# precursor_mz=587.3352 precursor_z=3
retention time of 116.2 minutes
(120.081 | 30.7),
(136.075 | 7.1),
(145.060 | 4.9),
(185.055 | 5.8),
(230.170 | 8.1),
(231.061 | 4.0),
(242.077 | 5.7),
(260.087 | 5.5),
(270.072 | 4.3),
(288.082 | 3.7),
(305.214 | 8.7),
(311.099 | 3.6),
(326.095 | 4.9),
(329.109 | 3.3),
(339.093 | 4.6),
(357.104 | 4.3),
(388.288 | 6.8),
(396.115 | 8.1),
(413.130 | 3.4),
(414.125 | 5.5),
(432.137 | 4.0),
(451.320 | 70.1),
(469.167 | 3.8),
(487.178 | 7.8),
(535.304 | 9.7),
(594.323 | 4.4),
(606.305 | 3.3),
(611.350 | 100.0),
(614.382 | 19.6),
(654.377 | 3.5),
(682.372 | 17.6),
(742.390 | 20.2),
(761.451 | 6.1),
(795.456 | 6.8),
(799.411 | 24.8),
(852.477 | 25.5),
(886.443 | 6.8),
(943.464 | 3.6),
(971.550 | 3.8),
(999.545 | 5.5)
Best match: [TMTpro]-TEFLGFFYK[TMTpro] (0.99)
Elemental formula: C75[13C]14H128N12[15N]4O20
Theoretical neutral mass: 1758.9842 Da
Intensity explained: 45%
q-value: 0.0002
Taxon: Mus musculus
Precursor neutral mass: 1758.984 Da
Residues the ladder does not order: T1-E2
Assigned peaks:
120.081 → Imm-F
136.075 → Imm-Y
305.214 → whole tag
451.320 → y1
535.304 → b2
614.382 → y2
654.377 → a3
682.372 → b3
761.451 → y3
795.456 → b4
852.477 → b5
971.550 → a6
999.545 → b6

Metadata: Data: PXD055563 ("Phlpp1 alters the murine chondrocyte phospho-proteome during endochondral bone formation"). Biological source: Mus musculus. Sample details: material: chondrocytes; extract: total protein (unenriched); fraction: 10. Digestion: trypsin. Data acquired on Orbitrap Fusion Lumos.